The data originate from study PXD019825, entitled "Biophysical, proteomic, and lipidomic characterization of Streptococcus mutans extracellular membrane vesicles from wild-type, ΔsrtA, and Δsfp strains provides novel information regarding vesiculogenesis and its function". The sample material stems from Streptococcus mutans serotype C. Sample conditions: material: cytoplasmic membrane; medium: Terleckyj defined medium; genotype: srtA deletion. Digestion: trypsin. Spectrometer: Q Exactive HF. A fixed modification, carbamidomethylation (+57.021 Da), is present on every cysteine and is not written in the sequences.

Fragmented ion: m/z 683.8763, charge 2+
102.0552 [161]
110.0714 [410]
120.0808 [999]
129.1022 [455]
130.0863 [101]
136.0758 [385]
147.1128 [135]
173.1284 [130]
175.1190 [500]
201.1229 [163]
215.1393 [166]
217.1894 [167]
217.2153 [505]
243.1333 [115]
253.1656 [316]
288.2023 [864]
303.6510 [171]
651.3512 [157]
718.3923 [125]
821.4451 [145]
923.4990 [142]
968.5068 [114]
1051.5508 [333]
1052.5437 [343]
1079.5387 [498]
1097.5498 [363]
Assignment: IREFGIFSELR
Estimated confidence: confident
Theoretical neutral mass: 1365.7405 Da
Intensity explained: 59%
From protein: GMP synthase [glutamine-hydrolyzing] (guaA, Q8DU81)
Organism: Streptococcus mutans
Measured neutral mass: 1365.738 Da
Annotation:
y(1) 175.12
y(2) 288.20
y(5) 651.35
y(7) 821.45
y(8) 968.51
y(9) 1097.55
b(9) 1079.54
b(2)-NH3 253.17
a(9) 1051.55
int. EL-CO 215.14
int. EL 243.13
imm E 102.06
imm F 120.08